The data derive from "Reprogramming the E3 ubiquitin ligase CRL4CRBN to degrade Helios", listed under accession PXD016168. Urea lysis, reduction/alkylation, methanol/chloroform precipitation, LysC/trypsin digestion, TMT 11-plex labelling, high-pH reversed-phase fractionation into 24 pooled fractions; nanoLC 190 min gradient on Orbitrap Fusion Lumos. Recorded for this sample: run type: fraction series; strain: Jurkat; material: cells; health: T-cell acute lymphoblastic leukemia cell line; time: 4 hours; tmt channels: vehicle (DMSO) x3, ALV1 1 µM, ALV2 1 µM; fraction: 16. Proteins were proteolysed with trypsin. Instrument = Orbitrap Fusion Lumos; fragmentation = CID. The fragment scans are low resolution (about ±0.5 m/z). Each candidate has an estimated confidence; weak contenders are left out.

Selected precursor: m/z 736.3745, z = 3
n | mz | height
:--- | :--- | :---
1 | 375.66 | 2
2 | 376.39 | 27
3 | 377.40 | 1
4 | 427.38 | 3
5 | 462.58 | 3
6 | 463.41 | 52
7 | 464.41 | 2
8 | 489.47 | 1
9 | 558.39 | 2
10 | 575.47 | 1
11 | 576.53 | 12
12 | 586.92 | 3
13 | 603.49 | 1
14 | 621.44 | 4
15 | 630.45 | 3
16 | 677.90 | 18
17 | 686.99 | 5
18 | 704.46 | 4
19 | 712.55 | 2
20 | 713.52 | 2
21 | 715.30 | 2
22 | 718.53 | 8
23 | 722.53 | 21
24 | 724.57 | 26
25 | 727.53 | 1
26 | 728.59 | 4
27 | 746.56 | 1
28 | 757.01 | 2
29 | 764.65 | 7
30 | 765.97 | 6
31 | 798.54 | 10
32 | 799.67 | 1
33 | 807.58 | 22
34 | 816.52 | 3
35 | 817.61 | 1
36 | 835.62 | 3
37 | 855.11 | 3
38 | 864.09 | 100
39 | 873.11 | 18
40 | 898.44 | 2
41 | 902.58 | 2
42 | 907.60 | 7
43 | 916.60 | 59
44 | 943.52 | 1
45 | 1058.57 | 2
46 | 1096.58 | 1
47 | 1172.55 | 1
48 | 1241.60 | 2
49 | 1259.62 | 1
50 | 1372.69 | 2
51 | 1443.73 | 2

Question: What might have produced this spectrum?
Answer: (+229.16)-EDEDPQDGGSLASTLSK(+229.16)
Reliability: almost certain
Alternative assignments: -

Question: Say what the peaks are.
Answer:
y1 376.39
y2 463.41
y3 576.53
y5 764.65
y6 835.62
b4 718.53
b6 943.52
b7 1058.57
b9^2 586.92
b10 1259.62
b10^2 630.45
b11 1372.69
b11^2 686.99
b12 1443.73
b12^2 722.53
b13^2 765.97
b14^2 816.52
b15^2 873.11
b16^2 916.60
b5-NH3 798.54
b10-H2O^2 621.44
b11-H2O^2 677.90
b12-H2O^2 713.52
b13-H2O^2 757.01
b14-H2O^2 807.58
b15-H2O^2 864.09
b16-H2O^2 907.60
y1+i 377.40
y2+i 464.41
b5-NH3+i 799.67

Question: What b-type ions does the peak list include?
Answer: b4, b6, b7, b9, b10, b11, b12, b13, b14, b15 and b16.

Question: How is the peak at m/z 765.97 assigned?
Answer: What appears at m/z 765.97 is b13^2, namely the first 13 residues (EDEDPQDGGSLAS), charge 2+.

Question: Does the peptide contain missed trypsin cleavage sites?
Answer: Count: 0.

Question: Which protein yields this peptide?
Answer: G patch domain-containing protein 8 (GPATCH8, Q9UKJ3), residues 360 to 376.